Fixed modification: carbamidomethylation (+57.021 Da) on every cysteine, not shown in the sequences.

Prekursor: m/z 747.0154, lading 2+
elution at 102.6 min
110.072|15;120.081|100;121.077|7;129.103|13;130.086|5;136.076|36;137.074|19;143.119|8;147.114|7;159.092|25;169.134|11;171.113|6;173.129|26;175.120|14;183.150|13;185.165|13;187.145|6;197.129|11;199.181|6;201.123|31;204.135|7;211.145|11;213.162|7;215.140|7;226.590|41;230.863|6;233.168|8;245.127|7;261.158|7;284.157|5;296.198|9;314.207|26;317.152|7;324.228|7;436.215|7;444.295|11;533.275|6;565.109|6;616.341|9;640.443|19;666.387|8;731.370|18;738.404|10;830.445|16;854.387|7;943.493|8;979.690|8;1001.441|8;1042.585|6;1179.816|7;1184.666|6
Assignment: SLIVTLLIPLIIGK, probability 90%
Modified residues: none
Backbone bonds with an ion: 6 of 13
Stretches of unproven order: S1-L2, V4-T5, P9-I12
Assigned peaks: 147.11 -> y1; 204.14 -> y2; 640.44 -> y6; 979.69 -> y9; 1179.82 -> y11; 201.12 -> b2; 314.21 -> b3; 129.10 -> y1-H2O; 130.09 -> y1-NH3; 296.20 -> b3-H2O; 173.13 -> a2; 324.23 -> int. LIP

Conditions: The sample material stems from Arabidopsis thaliana. Experimental condition: strain: Col-0; genotype: wild type; treatment: 15N metabolic labelling. Digested with trypsin. Which instrument and fragmentation? Orbitrap Exploris 240 and HCD.